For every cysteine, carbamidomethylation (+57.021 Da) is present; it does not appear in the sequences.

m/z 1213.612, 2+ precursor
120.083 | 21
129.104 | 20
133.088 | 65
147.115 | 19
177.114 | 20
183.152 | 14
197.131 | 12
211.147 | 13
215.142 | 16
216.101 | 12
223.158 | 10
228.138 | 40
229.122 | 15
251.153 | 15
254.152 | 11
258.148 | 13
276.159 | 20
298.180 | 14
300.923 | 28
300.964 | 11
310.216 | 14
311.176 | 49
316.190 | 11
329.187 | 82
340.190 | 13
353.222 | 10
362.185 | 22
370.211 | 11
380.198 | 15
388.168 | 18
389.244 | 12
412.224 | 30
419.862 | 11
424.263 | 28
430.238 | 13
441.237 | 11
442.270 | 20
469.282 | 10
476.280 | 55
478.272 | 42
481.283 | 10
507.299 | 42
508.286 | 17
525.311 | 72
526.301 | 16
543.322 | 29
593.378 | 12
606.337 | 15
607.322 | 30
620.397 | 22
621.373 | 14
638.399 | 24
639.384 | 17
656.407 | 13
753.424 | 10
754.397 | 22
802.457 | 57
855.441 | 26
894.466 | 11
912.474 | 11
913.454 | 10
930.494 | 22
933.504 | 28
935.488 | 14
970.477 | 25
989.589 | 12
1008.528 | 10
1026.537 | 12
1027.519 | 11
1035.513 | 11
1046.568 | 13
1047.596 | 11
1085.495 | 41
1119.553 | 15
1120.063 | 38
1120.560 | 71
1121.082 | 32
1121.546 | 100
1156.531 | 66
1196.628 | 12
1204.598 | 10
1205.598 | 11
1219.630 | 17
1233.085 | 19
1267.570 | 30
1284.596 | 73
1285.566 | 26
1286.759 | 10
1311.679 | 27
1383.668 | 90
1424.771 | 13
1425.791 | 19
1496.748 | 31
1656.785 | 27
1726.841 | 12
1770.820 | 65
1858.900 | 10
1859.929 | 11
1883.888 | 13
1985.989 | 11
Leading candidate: LNTLTINCIVQADDTFMSIEK
P(correct): 90%
Modifications: only the fixed ones
Formula: C104H172N26O36S2
Theoretical neutral mass: 2425.1869 Da
Intensity explained: 52%
Backbone bonds with an ion: 19 of 20
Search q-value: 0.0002
Measured neutral mass: 2425.209 Da
Residues whose order the peaks leave open: L1-N2
Annotation:
120.083: imm(F)
129.104: y1-H2O
147.115: y1
197.131: int(TL-H2O)
215.142: int(TL)
216.101: int(NT)
228.138: b2
258.148: y2-H2O
276.159: y2
298.180: int(TLT-H2O)
311.176: b3-H2O
316.190: int(TLT)
329.187: b3
388.168: int(INC)
389.244: y3
424.263: b4-H2O
430.238: int(NTLT)
442.270: b4
476.280: y4
525.311: b5-H2O
526.301: b5-NH3
543.322: b5
607.322: y5
638.399: b6-H2O
639.384: b6-NH3
656.407: b6
753.424: b7-NH3
754.397: y6
855.441: y7
912.474: b8-H2O
913.454: b8-NH3
930.494: b8
970.477: y8
1026.537: b9-NH3
1085.495: y9
1156.531: y10
1204.598: parent-H2O 2+
1267.570: y11-NH3
1284.596: y11
1383.668: y12
1496.748: y13
1656.785: y14
1770.820: y15
1883.888: y16

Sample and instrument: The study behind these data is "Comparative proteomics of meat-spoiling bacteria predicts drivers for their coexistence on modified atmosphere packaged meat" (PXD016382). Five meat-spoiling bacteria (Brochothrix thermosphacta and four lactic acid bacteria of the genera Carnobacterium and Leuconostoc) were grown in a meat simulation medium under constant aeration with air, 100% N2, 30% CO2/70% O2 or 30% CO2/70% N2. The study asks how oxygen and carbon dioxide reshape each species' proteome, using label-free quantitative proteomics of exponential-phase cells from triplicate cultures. Recorded for this sample: material: bacterial cells; medium: meat simulation medium; time: exponential growth phase. The proteins had been digested by trypsin. Instrument: Q Exactive HF-X; fragmentation: HCD.